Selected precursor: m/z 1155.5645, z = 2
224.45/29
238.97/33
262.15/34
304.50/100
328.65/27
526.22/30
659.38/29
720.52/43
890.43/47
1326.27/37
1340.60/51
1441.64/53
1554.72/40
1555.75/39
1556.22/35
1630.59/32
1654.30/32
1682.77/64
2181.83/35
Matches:
#1 (pyro)-QDSGTM(ox)KKPHTTEEIGVPISR, 0.60
Explained peaks:
y2 262.15
b15 1682.77

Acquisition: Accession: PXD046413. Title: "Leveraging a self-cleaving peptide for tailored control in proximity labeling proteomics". Organism: Homo sapiens. Experimental condition: material: cells; extract: streptavidin pull-down of biotinylated proteins. For digestion, trypsin was used. For these measurements the instrument was Q Exactive HF. The peak lists were processed by MaxQuant, which moves fragments of known charge to their 1+ m/z.